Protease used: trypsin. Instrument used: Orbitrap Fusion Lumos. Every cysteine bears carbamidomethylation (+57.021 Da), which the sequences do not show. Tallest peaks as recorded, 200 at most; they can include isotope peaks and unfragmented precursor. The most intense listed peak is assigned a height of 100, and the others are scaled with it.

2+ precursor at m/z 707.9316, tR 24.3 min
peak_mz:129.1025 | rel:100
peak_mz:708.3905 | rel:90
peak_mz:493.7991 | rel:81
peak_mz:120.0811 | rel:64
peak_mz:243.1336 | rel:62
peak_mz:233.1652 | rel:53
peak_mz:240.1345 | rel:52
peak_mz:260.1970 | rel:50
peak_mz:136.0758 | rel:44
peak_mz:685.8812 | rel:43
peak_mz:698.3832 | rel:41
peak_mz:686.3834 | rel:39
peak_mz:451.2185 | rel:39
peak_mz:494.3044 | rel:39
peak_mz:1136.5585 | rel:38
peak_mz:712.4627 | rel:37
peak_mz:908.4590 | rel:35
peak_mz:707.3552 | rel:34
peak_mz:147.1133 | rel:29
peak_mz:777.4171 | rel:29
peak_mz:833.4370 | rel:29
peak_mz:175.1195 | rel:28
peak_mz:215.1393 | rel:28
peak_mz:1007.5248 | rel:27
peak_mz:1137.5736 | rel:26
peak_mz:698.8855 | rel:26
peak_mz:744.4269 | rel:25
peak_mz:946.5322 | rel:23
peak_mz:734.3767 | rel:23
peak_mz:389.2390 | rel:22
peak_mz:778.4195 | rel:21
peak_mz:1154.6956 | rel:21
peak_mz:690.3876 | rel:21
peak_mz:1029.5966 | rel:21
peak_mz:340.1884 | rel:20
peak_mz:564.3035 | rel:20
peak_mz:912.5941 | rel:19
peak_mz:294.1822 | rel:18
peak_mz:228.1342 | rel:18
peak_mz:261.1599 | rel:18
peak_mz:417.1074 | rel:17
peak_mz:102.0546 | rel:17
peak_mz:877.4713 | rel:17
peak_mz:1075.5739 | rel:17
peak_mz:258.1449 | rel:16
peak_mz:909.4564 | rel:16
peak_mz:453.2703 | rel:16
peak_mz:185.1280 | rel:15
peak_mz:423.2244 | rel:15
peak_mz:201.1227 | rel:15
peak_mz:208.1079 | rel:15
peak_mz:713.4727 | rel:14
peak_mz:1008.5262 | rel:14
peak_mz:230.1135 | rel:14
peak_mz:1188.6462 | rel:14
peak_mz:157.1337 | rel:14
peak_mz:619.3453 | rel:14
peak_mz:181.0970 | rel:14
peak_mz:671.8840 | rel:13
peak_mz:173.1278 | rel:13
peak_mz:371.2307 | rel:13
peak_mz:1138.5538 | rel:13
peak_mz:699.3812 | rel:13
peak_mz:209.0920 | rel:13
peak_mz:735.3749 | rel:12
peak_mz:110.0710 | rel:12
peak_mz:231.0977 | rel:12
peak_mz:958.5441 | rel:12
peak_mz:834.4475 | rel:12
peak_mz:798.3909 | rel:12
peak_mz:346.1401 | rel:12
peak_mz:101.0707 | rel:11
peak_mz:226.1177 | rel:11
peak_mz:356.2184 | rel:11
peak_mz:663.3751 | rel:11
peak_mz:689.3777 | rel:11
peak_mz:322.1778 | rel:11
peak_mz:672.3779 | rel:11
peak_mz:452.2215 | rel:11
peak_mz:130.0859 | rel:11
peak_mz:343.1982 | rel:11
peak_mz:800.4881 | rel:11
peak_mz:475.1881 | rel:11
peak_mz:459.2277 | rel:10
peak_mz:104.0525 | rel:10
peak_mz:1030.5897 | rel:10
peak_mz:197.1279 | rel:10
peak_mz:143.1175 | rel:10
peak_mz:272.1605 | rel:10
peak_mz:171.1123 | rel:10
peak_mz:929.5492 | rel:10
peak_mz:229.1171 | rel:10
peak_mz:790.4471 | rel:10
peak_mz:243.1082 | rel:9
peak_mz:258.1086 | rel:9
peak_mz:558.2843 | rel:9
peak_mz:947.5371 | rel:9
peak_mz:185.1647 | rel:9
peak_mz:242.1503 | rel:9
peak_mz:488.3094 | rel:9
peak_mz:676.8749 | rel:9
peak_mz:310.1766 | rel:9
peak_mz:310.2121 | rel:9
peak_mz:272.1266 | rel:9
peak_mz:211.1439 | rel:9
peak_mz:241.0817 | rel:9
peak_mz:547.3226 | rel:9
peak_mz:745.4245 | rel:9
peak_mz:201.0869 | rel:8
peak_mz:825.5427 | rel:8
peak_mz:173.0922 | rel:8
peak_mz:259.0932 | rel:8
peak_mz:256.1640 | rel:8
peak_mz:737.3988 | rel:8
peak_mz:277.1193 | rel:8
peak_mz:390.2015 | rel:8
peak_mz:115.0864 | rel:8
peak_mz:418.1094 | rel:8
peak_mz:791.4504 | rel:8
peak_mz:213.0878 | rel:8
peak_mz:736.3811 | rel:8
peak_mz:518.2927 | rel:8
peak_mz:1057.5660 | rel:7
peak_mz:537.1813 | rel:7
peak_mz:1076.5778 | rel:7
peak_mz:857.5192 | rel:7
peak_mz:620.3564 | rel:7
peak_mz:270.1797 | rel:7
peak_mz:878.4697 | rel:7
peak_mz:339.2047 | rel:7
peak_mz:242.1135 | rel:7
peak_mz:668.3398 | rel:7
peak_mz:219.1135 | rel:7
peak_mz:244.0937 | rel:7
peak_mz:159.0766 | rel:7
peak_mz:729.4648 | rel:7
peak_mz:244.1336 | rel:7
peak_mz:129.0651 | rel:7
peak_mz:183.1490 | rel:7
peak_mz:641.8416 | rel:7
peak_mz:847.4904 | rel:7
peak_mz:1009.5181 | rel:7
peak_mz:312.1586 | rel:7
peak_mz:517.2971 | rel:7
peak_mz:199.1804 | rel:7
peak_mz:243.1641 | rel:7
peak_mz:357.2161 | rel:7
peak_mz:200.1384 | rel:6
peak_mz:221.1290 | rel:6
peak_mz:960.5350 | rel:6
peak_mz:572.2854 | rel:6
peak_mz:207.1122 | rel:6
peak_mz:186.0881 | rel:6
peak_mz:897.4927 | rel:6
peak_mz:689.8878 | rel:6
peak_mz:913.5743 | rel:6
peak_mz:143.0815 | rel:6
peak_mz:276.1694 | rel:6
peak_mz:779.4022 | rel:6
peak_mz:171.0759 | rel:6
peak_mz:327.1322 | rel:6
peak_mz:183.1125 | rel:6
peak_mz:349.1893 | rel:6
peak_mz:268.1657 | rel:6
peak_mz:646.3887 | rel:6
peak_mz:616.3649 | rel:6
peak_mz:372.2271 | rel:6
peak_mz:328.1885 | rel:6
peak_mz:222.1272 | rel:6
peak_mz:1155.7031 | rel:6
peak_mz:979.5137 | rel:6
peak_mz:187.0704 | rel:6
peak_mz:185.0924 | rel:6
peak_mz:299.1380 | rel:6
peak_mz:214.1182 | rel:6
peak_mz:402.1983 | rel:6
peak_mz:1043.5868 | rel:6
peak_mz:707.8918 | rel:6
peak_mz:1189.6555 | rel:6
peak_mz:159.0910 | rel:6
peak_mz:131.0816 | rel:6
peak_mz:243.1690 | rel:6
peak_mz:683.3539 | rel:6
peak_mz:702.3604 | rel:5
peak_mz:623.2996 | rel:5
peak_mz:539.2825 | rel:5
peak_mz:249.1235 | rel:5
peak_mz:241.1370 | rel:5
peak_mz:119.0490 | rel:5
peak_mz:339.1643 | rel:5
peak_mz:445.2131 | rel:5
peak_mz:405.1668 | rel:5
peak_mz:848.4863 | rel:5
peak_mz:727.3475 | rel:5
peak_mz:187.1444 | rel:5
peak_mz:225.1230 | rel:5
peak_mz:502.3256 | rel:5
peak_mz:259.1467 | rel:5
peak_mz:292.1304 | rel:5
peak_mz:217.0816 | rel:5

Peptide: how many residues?
The peptide is 12 residues long.

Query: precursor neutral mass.
The value is 1413.849 Da, the product of (m/z − 1.00728) and 2.

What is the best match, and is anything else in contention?
FIELSIPLEIIK (good); or FIELSIPLIEIK (speculative)
Two adjacent residues could be the other way round.

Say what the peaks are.
147.1133 y1 +K
260.1970 y2 +I
502.3256 y4 +EI
712.4627 y6 +PL
825.5427 y7 +I
1154.6956 y10 +ELS
261.1599 b2 +FI
390.2015 b3 +E
129.1025 y1-H2O
130.0859 y1-NH3
243.1690 y2-NH3
233.1652 a2
102.0546 imm(E)
120.0811 imm(F)
713.4727 y6 M+1
1155.7031 y10 M+1

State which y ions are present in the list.
y1, y2, y4, y6, y7 and y10.

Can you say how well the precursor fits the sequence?
The m/z calculates to 707.9314, so the error is +0.2 ppm.

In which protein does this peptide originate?
Phosphomannomutase (rfbB, Q06951), residues 196 to 207.

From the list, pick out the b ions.
b2 and b3.